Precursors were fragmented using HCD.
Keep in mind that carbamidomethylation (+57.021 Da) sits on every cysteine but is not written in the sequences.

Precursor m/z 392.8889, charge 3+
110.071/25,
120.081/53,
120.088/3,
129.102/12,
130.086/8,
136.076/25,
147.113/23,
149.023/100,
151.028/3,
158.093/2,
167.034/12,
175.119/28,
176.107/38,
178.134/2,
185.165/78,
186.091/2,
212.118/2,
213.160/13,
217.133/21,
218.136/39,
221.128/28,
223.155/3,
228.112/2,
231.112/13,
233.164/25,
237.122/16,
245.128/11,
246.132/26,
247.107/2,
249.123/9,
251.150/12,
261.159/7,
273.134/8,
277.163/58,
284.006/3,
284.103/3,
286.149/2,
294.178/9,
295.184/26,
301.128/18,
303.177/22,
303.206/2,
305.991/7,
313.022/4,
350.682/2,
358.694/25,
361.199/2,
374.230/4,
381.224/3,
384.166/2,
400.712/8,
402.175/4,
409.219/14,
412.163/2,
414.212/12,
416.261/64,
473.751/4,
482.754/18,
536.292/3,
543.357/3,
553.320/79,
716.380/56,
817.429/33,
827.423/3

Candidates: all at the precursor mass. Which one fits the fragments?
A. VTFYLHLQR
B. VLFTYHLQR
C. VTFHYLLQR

B, peptide VLFTYHLQR. Totals of matched b and y ions: 5 for A, 11 for B and 3 for C.

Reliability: very high, 99%
Ion assignments: 110.071 -> imm(H) | 120.081 -> imm(F) | 136.076 -> imm(Y) | 158.093 -> y1-NH3 | 175.119 -> y1 | 185.165 -> a2 | 213.160 -> b2 | 221.128 -> int FT-CO | 223.155 -> int HL-CO | 231.112 -> int FT-H2O | 233.164 -> int LF-CO | 249.123 -> int FT | 251.150 -> int HL | 261.159 -> int LF | 273.134 -> int YH-CO | 277.163 -> y4(2+) | 286.149 -> y2-NH3 | 301.128 -> int YH | 303.177 -> y2 | 358.694 -> y5(2+) | 384.166 -> int TYH-H2O | 402.175 -> int TYH | 409.219 -> y6(2+) | 414.212 -> int YHL | 416.261 -> y3 | 473.751 -> y7-H2O(2+) | 482.754 -> y7(2+) | 536.292 -> y4-NH3 | 553.320 -> y4 | 716.380 -> y5 | 817.429 -> y6